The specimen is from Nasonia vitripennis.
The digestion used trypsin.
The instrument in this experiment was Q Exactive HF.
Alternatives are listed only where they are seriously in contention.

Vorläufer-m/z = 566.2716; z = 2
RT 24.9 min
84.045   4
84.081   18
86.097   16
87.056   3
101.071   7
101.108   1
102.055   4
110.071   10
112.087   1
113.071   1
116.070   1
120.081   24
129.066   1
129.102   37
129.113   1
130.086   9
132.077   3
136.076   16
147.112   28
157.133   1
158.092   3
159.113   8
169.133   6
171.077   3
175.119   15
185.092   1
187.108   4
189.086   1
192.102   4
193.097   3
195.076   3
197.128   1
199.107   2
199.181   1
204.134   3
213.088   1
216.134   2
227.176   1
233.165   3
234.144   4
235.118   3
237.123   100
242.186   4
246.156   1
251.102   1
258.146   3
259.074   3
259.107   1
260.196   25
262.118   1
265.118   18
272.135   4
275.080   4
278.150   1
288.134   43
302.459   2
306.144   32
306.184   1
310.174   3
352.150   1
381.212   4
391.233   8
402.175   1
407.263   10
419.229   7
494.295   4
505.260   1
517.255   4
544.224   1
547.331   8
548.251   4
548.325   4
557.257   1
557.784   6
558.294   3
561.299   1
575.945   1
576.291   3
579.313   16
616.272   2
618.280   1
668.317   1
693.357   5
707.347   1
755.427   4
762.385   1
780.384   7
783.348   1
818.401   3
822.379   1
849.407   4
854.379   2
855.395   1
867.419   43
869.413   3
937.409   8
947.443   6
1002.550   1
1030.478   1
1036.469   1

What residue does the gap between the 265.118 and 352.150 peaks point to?
The residue matching the gap of 87.032 is serine (S), residue mass 87.032.

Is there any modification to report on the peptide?
Negative.

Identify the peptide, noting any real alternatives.
* TYSSNPTFSK (confidence 99%)

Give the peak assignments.
imm K-NH3 84.081, imm N 87.056, imm K 101.108, imm F 120.081, y1-H2O 129.102, y1-NH3 130.086, imm Y 136.076, y1 147.112, int(PT) 199.107, y2-H2O 216.134, y2 234.144, a2 237.123, int(YS) 251.102, b2 265.118, b3 352.150, y3 381.212, y5-H2O 561.299, y5 579.313, y6 693.357, y7 780.384, y8-H2O 849.407, y8 867.419, y9 1030.478